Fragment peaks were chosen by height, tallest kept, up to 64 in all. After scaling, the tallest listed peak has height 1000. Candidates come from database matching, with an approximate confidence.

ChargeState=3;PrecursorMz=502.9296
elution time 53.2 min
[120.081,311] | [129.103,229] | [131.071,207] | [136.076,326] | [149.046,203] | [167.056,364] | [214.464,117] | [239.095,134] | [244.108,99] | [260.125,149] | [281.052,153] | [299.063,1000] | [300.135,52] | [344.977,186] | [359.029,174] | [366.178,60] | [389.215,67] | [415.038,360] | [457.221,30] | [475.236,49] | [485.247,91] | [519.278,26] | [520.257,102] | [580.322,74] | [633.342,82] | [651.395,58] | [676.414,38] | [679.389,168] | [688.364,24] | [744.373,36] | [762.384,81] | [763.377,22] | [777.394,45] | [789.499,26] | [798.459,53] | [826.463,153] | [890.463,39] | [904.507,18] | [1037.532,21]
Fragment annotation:
y3	389.215
y4	520.257
y5	633.342
y6	762.384
y8²⁺	519.278
y1-H2O	129.103
y6-H2O	744.373
y11-NH3²⁺	688.364
F immonium	120.081
Candidate: NQNLFKELMNQK
Estimated confidence: probable, 90%
Calculated monoisotopic mass: 1505.7660 Da | Error: +0.6 ppm | Intensity explained: 18% | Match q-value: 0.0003 | Species: Plasmodium falciparum | Order not shown by the fragments: N1-L4, F5-K6, N10-K12

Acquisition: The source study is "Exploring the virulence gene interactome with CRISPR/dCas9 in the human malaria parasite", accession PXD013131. The sample comes from Plasmodium falciparum 3D7. Conditions of this sample: strain: 3D7. Protease: trypsin. Setup: Q Exactive HF-X, HCD.